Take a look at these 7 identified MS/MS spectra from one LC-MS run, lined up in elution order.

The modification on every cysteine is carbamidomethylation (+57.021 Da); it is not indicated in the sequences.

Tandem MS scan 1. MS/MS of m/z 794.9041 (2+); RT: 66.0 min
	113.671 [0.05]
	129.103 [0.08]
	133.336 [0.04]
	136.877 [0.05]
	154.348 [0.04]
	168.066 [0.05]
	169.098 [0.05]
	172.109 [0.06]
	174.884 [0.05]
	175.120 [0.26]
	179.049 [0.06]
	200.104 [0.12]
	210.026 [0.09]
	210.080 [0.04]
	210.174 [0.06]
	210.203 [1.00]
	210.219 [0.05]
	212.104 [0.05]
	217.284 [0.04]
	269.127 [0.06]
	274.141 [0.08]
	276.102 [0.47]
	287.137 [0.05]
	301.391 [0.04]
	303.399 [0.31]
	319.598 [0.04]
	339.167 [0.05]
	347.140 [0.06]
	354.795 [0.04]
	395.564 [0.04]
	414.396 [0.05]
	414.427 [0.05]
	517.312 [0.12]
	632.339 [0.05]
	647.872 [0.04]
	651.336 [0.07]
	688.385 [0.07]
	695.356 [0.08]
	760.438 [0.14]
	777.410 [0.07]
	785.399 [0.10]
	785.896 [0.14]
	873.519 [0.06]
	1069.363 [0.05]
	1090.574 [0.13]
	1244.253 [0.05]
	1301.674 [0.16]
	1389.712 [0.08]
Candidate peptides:
#1 QASPNGCIKDSLAAR at M+1 (confident)
PTMs: only the fixed ones; Bond coverage: 8 of 14
Annotation: 175.120 = y1, 517.312 = y5, 632.339 = y6, 760.438 = y7, 873.519 = y8, 1090.574 = y10, 1301.674 = y12, 651.336 = y12++, 200.104 = b2, 287.137 = b3, 269.127 = b3-H2O, 172.109 = a2, 785.399 = parent-H2O++, 785.896 = parent-NH3++

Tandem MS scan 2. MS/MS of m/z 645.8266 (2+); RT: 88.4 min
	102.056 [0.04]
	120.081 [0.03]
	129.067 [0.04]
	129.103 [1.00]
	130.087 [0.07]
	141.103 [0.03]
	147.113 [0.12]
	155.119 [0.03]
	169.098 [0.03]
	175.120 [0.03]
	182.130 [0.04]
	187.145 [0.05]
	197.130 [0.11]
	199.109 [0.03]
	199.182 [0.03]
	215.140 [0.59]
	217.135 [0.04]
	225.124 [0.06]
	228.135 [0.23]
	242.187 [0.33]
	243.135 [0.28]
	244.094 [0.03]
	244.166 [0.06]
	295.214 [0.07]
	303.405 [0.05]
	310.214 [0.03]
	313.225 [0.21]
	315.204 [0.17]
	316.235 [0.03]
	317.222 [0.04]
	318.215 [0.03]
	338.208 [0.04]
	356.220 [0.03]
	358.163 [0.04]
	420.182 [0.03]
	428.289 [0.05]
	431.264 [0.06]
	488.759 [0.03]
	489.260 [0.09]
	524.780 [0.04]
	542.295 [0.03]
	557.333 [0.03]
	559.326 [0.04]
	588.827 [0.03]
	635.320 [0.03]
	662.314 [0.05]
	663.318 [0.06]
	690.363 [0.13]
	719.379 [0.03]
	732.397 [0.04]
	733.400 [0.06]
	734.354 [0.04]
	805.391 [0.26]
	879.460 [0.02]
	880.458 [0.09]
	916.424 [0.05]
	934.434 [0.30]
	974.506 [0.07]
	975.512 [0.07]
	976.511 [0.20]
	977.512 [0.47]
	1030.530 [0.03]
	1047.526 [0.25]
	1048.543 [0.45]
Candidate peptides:
#1 EIIEDMQNGIK at M+1 (confident)
PTMs: none; Bond coverage: 8 of 10
Annotation: 147.113 = y1, 317.222 = y3, 431.264 = y4, 559.326 = y5, 690.363 = y6, 805.391 = y7, 934.434 = y8, 1047.526 = y9, 243.135 = b2, 356.220 = b3, 129.103 = y1-H2O, 130.087 = y1-NH3, 242.187 = y2-H2O, 542.295 = y5-NH3, 916.424 = y8-H2O, 225.124 = b2-H2O, 338.208 = b3-H2O, 102.056 = a1, 215.140 = a2, 358.163 = int IED

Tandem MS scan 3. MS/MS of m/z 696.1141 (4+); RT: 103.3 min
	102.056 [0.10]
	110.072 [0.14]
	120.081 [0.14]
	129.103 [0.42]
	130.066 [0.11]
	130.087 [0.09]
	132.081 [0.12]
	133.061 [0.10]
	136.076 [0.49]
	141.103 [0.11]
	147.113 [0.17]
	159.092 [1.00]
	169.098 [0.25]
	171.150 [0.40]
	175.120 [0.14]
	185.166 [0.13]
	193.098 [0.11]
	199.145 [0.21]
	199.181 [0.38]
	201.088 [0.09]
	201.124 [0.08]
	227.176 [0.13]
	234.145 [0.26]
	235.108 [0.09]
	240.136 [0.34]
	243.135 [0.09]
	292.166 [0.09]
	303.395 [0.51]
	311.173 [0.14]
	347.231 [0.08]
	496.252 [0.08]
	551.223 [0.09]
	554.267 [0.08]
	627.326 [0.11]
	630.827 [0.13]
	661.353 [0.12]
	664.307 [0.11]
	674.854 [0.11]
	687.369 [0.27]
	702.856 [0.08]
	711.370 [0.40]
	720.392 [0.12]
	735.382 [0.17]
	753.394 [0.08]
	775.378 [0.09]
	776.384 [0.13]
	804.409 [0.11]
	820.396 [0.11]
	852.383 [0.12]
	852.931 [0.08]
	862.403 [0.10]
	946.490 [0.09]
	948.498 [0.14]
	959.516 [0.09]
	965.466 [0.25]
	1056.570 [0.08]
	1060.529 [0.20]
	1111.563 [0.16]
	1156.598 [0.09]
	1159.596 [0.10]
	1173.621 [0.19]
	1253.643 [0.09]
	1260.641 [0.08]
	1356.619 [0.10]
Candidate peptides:
#1 VVYKETPENLWPAAAYNVNHHLSK at M+1 (confident)
PTMs: none; Bond coverage: 14 of 23
Annotation: 147.113 = y1, 234.145 = y2, 347.231 = y3, 311.173 = y5++, 735.382 = y6, 948.498 = y8, 1111.563 = y9, 1253.643 = y11, 627.326 = y11++, 711.370 = y13++, 804.409 = y14++, 199.145 = b2, 720.392 = b6, 946.490 = b8, 1060.529 = b9, 1173.621 = b10, 129.103 = y1-H2O, 130.087 = y1-NH3, 702.856 = y13-NH3++, 1156.598 = b10-NH3, 965.466 = b17-NH3++, 171.150 = a2, 141.103 = int PA-CO, 169.098 = int PA, 201.124 = int LS, 235.108 = int AY, 240.136 = int PAA, 292.166 = int YK, 102.056 = imm. E, 110.072 = imm. H, 136.076 = imm. Y, 159.092 = imm. W

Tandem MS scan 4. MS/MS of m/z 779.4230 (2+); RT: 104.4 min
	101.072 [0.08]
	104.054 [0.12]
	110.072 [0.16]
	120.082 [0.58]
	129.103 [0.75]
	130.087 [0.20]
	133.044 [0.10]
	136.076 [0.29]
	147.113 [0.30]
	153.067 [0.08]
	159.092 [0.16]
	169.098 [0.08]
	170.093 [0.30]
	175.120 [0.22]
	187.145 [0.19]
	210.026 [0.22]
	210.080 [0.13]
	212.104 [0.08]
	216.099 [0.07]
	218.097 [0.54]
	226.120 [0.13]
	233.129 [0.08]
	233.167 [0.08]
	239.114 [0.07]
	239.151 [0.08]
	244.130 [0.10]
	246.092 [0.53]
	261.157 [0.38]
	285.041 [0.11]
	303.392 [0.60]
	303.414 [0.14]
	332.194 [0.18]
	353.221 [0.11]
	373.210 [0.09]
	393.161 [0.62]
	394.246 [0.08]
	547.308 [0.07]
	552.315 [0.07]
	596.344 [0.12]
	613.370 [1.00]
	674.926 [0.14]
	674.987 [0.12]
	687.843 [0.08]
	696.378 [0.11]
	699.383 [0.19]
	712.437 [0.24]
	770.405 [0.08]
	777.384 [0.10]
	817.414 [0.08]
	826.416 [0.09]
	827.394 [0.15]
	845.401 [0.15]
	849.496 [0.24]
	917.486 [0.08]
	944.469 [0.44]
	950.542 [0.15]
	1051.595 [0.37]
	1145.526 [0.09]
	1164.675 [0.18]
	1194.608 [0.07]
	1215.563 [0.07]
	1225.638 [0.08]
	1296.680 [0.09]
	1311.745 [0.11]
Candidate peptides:
#1 NMFLTTHVPALANK at M+1 (confident)
PTMs: none; Bond coverage: 10 of 13
Annotation: 147.113 = y1, 261.157 = y2, 332.194 = y3, 613.370 = y6, 712.437 = y7, 849.496 = y8, 950.542 = y9, 1051.595 = y10, 1164.675 = y11, 1311.745 = y12, 246.092 = b2, 393.161 = b3, 845.401 = b7, 944.469 = b8, 1225.638 = b11, 1296.680 = b12, 129.103 = y1-H2O, 130.087 = y1-NH3, 244.130 = y2-NH3, 596.344 = y6-NH3, 827.394 = b7-H2O, 218.097 = a2, 770.405 = parent-NH3++, 169.098 = int PA, 239.114 = int TH, 353.221 = int PALA, 104.054 = imm. M, 110.072 = imm. H, 120.082 = imm. F

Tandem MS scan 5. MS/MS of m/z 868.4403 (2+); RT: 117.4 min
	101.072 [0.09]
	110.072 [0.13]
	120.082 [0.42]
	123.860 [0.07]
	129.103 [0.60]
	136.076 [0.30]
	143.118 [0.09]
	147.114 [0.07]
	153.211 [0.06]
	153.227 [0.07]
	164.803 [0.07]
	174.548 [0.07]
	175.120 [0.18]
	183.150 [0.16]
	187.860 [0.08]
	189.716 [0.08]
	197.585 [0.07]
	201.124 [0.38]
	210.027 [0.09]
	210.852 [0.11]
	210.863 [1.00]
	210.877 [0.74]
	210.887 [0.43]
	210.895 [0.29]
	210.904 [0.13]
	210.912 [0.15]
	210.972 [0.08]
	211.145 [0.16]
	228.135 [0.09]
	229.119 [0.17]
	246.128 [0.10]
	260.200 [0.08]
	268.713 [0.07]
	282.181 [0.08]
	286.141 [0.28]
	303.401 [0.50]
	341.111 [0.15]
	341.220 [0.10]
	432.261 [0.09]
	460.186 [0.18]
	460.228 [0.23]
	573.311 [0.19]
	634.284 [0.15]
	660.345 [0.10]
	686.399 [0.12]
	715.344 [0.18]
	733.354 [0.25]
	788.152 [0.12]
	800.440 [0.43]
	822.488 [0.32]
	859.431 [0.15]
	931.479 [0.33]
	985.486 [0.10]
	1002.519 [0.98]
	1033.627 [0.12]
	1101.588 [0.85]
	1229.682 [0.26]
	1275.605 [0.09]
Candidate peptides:
#1 EGDGFKVAMNILNNGR at M+1 (confident)
PTMs: none; Bond coverage: 9 of 15
Annotation: 175.120 = y1, 460.228 = y4, 573.311 = y5, 686.399 = y6, 800.440 = y7, 931.479 = y8, 1002.519 = y9, 1101.588 = y10, 1229.682 = y11, 634.284 = b6, 733.354 = b7, 985.486 = y9-NH3, 341.111 = b4-H2O, 715.344 = b7-H2O, 341.220 = int NIL, 432.261 = int GFKV, 120.082 = imm. F

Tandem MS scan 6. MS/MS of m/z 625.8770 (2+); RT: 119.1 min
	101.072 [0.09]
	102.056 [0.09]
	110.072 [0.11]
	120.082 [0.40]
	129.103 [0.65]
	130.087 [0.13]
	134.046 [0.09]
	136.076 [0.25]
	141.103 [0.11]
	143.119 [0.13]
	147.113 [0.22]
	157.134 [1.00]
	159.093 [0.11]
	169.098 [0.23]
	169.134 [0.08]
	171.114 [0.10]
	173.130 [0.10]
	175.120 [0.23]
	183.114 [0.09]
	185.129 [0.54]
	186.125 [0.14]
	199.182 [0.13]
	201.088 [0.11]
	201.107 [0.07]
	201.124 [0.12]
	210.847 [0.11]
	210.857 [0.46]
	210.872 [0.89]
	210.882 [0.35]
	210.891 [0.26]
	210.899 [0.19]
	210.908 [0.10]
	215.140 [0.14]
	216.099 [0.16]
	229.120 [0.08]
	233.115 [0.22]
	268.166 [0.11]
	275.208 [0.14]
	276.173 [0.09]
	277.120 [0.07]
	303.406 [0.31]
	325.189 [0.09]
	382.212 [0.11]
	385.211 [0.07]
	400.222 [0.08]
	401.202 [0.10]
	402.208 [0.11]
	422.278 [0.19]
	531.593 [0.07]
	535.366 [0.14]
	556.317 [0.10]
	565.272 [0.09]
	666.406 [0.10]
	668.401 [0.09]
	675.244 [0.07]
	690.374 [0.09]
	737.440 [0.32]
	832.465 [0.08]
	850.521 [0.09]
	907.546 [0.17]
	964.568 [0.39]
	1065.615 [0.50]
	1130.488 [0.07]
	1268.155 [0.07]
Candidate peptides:
#1 ALTGGIAMLFKK at M+1 (confident)
PTMs: none; Bond coverage: 10 of 11
Annotation: 147.113 = y1, 275.208 = y2, 422.278 = y3, 535.366 = y4, 666.406 = y5, 737.440 = y6, 850.521 = y7, 907.546 = y8, 964.568 = y9, 1065.615 = y10, 185.129 = b2, 400.222 = b5, 129.103 = y1-H2O, 130.087 = y1-NH3, 268.166 = b3-H2O, 325.189 = b4-H2O, 382.212 = b5-H2O, 157.134 = a2, 216.099 = int TGG, 120.082 = imm. F

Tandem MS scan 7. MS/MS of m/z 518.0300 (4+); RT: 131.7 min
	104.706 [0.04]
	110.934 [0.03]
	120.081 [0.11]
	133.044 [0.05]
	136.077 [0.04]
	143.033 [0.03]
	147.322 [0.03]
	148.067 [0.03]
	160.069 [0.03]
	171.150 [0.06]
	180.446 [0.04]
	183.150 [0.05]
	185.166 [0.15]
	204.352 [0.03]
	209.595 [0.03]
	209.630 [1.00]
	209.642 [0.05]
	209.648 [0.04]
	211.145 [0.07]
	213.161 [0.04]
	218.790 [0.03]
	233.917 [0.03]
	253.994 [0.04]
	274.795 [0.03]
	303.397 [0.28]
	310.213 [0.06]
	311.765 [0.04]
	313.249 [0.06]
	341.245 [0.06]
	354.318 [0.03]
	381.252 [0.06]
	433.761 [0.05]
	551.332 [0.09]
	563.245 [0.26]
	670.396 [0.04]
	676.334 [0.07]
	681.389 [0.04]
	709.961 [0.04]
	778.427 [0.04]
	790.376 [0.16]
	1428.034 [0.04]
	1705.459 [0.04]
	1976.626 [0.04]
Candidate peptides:
#1 LVPLVAVGAANCINIPCMR at M+1 (fairly confident)
PTMs: only the fixed ones; Bond coverage: 5 of 18
Annotation: 563.245 = y4, 676.334 = y5, 790.376 = y6, 213.161 = b2, 310.213 = b3, 185.166 = a2, 381.252 = int PLVA, 133.044 = imm. C(cam)

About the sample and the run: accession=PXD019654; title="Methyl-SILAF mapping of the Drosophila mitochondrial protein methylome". Taxonomy: Drosophila melanogaster. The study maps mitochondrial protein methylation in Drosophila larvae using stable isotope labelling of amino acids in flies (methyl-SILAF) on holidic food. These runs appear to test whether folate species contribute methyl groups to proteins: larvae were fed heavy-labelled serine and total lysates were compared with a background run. The protease used was trypsin. Precursors were fragmented using HCD.